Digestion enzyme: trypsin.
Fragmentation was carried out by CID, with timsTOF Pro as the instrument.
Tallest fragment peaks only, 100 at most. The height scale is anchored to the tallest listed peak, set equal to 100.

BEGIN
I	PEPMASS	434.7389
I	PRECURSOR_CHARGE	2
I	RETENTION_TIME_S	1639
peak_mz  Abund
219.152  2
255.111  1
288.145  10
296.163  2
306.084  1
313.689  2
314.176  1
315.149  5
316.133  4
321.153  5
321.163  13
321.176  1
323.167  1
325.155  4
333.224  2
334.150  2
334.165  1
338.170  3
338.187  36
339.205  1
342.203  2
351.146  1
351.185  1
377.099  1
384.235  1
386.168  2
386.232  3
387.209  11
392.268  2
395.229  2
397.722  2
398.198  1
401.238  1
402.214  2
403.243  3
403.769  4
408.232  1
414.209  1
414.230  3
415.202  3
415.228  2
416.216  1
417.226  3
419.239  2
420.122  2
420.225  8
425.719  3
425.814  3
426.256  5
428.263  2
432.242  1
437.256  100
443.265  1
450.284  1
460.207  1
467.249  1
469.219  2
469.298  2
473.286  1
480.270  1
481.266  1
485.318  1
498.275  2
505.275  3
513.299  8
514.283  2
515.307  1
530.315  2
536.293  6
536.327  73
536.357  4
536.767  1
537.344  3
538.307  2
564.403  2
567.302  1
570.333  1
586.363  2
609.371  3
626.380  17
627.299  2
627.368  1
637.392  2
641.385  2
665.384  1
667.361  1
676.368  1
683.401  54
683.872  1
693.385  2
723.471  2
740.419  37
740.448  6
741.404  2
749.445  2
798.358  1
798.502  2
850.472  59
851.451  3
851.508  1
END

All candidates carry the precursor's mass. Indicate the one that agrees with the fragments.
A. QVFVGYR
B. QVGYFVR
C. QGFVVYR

Answer: C

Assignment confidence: 0.99
Ions assigned: 315.149 = b3-H2O; 316.133 = b3-NH3; 321.163 = y2-NH3; 338.187 = y2; 342.203 = y5++; 415.202 = b4-NH3; 420.225 = y3-NH3; 437.256 = y3; 536.327 = y4; 683.401 = y5; 740.419 = y6